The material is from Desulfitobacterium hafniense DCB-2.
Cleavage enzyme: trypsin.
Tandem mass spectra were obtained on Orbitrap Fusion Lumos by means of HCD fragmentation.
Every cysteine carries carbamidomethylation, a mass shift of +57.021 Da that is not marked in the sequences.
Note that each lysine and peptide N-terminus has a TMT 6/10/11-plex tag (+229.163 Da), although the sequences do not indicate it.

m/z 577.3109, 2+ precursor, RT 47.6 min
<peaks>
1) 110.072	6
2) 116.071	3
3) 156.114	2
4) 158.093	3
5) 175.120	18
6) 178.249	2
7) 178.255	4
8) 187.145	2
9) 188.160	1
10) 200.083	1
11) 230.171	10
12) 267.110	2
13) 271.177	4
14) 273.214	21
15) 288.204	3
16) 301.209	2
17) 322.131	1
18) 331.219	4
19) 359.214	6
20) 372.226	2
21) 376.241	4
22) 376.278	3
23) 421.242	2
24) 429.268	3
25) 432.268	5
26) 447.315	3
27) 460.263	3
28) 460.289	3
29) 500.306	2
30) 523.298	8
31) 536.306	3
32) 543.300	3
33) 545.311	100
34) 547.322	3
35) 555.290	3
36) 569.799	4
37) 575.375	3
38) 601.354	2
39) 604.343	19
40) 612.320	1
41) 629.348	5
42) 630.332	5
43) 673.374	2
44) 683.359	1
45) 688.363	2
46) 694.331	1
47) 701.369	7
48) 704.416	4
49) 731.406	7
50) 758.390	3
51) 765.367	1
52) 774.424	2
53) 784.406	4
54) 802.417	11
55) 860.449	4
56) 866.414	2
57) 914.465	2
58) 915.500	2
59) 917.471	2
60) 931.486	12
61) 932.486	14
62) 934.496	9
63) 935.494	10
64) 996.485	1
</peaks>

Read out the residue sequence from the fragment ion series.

Neutral mass 1152.607 Da (precursor m/z 577.3109, 2+).

y ladder from the C-terminus, baseline water + proton = 19.018:
y1 175.120: +156.102 = R
y2 288.204: +113.084 = L/I
y4 460.289: +172.085 = a gap (could be A + T, in either order)
y5 547.322: +87.033 = S
From: last y ion; to: whole peptide (MH+); difference: 606.29 = an open gap

b ions: N-terminus first, starting mass one proton (1.007):
b1 359.214: +358.207 = E with the terminal +229.16
b2 460.263: +101.049 = T
b4 694.331: +234.068 = a gap (could be M(+15.99) + S, in either order)
b5 765.367: +71.036 = A
b6 866.414: +101.047 = T
The gap from the last b ion to the whole peptide (MH+, less water) is 269.19, which corresponds to a gap (could be L/I + R, in either order)

From b 460.263, y 547.322 and the neutral mass: 147.04 = M(+15.99)

The assignment is ETM[Oxidation]SATIR, and calculation gives its mass as 1152.601 Da. These steps cannot tell L from I.

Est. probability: 99%
Peak annotations: 158.093 [y1-NH3]; 175.120 [y1]; 230.171 [intact tag]; 271.177 [y2-NH3]; 288.204 [y2]; 331.219 [a1]; 359.214 [b1]; 372.226 [y3-NH3]; 432.268 [a2]; 460.263 [b2]; 460.289 [y4]; 543.300 [b3-CH4SO]; 545.311 [precursor-CH4SO 2+]; 547.322 [y5]; 630.332 [b4-CH4SO]; 694.331 [b4]; 701.369 [b5-CH4SO]; 731.406 [y7-CH4SO]; 765.367 [b5]; 802.417 [b6-CH4SO]; 866.414 [b6]; 915.500 [b7-CH4SO]